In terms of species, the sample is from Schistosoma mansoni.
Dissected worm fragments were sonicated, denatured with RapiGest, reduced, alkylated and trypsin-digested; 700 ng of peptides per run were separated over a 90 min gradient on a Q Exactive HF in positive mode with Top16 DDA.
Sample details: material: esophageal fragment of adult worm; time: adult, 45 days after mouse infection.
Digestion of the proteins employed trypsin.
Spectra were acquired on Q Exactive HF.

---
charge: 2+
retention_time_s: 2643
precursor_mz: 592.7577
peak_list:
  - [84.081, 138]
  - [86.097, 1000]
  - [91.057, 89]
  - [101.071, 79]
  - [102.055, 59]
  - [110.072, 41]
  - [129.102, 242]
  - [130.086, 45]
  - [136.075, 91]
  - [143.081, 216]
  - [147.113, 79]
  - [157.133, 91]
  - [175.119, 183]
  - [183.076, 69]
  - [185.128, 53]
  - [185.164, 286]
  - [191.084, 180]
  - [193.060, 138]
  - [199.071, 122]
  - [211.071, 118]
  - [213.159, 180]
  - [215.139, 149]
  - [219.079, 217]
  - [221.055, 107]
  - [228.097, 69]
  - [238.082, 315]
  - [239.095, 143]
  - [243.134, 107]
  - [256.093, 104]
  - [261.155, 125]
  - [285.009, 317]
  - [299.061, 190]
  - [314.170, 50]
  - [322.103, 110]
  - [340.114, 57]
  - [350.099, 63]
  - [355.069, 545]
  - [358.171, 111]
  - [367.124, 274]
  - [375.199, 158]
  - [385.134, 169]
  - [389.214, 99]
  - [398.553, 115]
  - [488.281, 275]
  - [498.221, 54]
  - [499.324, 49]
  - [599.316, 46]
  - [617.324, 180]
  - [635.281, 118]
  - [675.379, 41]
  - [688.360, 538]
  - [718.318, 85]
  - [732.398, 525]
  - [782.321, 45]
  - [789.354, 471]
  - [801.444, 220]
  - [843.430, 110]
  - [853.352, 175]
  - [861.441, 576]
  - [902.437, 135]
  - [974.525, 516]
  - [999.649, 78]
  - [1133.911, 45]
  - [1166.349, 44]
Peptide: SMIAM[Oxidation]MDVDR
Confidence: 95%
PTMs: oxidation on M5
Molecular formula: C46H81N13O17S3
Precursor mass error: -2.3 ppm
Explained intensity: 24%
Neutral mass: 1183.501 Da
Residues whose order the peaks leave open: S1-M2, M6-D7, V8-D9
Identified fragments:
- 86.10: Imm-L/I
- 789.35: y7-CH4SO
- 219.08: b2
- 175.12: y1
- 191.08: a2
- 853.35: y7
- 902.44: y8-CH4SO
- 635.28: y5
- 389.21: y3
- 718.32: y6-CH4SO
- 782.32: y6